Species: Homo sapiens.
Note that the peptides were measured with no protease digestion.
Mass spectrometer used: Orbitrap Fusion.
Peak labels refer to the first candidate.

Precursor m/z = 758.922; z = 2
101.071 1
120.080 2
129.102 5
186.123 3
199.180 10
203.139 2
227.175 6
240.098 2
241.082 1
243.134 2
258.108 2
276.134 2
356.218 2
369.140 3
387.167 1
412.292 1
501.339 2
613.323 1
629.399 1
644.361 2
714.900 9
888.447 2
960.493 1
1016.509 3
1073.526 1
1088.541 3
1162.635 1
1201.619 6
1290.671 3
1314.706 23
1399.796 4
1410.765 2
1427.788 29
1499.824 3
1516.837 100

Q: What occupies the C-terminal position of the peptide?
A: It is alanine (A).

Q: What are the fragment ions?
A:
  1516.837 precursor
  1427.788 b12
  1314.706 b11
  199.180 a2
  1201.619 b10
  227.175 b2
  1399.796 a12
  1290.671 y11
  1016.509 b8
  501.339 y5
  356.218 b3
  120.080 F immonium
  888.447 b7
  203.139 y2
  1410.765 b12-NH3
  629.399 y6
  1073.526 b9
  101.071 Q immonium
  613.323 b5
  412.292 int(GKLL)

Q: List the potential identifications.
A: {"LLEEQFQQGKLLA": 0.99}

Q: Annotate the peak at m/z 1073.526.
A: m/z 1073.526 = b9; the first 9 residues (LLEEQFQQG), charge 1+.

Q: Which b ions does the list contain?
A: b2, b3, b5, b7, b8, b9, b10, b11 and b12.

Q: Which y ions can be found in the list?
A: y2, y5, y6 and y11.